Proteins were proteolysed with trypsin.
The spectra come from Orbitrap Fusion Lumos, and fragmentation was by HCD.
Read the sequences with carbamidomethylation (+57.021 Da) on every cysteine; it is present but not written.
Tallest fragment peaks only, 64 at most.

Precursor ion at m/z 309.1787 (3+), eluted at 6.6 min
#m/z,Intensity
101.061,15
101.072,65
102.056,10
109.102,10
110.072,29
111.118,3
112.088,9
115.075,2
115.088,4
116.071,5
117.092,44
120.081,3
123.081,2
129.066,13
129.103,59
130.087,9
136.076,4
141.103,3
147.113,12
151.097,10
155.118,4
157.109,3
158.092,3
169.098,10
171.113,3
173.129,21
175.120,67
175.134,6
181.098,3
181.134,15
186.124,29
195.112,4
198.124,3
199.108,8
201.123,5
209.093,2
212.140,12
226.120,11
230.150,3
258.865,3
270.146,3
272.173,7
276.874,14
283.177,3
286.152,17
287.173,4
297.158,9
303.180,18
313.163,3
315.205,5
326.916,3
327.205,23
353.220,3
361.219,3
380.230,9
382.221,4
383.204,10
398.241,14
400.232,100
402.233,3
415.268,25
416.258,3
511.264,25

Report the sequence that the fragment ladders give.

From precursor m/z 309.1787 and charge 3+, the neutral mass comes to 924.514 Da.

y ladder (C-terminus first), start = water + proton (19.018):
y1 175.120: +156.102 = R
y2 303.180: +128.060 = Q
y3 400.232: +97.052 = P
Beyond the last y ion, up to the whole peptide (MH+): 525.29 = an unread stretch

Series: b; read from: N-terminus; start: a proton (1.007):
b2 230.150: +229.143 = a mass that would fit K + T
b3 327.205: +97.055 = P
b4 398.241: +71.036 = A

Joining the ladders at b 398.241 and y 400.232: 128.06 = Q

Reading, N- to C-terminus: [gap 229.143]PAQPQR (unresolved stretches are given as masses).

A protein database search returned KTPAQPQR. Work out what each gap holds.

Gap 229.143 -> KT (229.143)
Total: 924.514 Da calculated, 924.514 Da from the precursor.

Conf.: 99%
Peak labels: imm(Q) (101.072), imm(R-NH3) (112.088), y1-H2O (157.109), y1-NH3 (158.092), y1 (175.120), b2-H2O (212.140), b2 (230.150), int(TPA) (270.146), y2-NH3 (286.152), int(PAQ) (297.158), y2 (303.180), b3 (327.205), b4-H2O (380.230), y3-H2O (382.221), y3-NH3 (383.204), b4 (398.241), y3 (400.232), y4-NH3 (511.264)